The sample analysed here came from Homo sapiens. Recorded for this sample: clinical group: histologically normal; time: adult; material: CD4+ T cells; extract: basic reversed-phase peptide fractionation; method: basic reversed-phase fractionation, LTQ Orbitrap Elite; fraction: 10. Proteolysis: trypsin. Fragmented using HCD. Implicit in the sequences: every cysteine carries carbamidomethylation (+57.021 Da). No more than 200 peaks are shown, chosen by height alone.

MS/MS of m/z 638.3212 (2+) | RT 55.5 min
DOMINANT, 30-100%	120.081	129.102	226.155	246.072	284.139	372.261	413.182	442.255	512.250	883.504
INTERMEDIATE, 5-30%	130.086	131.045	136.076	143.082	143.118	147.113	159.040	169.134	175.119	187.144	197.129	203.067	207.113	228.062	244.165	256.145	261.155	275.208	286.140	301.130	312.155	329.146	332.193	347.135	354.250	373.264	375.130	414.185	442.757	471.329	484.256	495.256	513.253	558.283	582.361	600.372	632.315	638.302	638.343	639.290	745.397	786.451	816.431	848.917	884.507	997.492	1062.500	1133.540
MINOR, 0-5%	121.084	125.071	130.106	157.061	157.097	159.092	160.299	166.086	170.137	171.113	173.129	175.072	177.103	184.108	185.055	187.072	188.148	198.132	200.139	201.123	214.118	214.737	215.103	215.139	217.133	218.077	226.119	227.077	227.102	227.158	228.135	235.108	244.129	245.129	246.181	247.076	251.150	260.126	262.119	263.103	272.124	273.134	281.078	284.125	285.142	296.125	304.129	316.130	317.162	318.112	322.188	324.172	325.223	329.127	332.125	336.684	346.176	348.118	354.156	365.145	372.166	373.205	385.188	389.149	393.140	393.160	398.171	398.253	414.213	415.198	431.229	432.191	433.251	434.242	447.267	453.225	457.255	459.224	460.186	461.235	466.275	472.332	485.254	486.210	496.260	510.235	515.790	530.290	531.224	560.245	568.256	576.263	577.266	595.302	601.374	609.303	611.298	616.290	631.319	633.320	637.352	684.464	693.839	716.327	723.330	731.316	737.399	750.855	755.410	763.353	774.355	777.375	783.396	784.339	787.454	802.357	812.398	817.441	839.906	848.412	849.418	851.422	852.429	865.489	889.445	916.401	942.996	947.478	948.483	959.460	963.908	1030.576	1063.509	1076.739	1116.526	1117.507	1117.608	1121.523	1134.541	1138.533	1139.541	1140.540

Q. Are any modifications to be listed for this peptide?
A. Yes, the peptide carries carbamylation on the N-terminus.

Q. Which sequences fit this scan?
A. {"(+43.01)-DSFPWEVPKK": "99%"}

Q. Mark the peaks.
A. imm(F) = 120.081; imm(F) isotope = 121.084; y1-H2O = 129.102; y1-NH3 = 130.086; y1-H2O isotope = 130.106; a1 = 131.045; y1 = 147.113; b1 = 159.040; imm(W) = 159.092; internal-VP-CO = 169.134; internal-VP-CO isotope = 170.137; internal-VP = 197.129; internal-VP isotope = 198.132; internal-SF-CO = 207.113; internal-FP-CO = 217.133; a2 = 218.077; internal-PK = 226.155; internal-PK isotope = 227.158; b2-H2O = 228.062; internal-SF = 235.108; internal-FP = 245.129; b2 = 246.072; b2 isotope = 247.076; internal-PW-CO = 256.145; y2 = 275.208; internal-PW = 284.139; internal-PW isotope = 285.142; internal-WE = 316.130; internal-VPK = 325.223; y3-H2O = 354.250; a3 = 365.145; y3 = 372.261; y3 isotope = 373.264; b3-H2O = 375.130; b3 = 393.140; internal-PWE = 413.182; internal-PWE isotope = 414.185; internal-WEV = 415.198; y7-H2O++ = 433.251; y7++ = 442.255; y7++ isotope = 442.757; y4 = 471.329; y4 isotope = 472.332; internal-PWEV = 512.250; internal-PWEV isotope = 513.253; y8++ = 515.790; y5-H2O = 582.361; y5 = 600.372; y5 isotope = 601.374; internal-PWEVP = 609.303; internal-PWEVPK = 737.399; y6 = 786.451; y6 isotope = 787.454; y7-H2O = 865.489; y7 = 883.504; y7 isotope = 884.507; y8 = 1030.576; y9 = 1117.608

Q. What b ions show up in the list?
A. b1, b2 and b3.

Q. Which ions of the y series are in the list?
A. y1, y2, y3, y4, y5, y6, y7, y8 and y9.

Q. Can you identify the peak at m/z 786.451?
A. m/z 786.451 corresponds to y6, i.e. the last 6 residues (WEVPKK), charge 1+.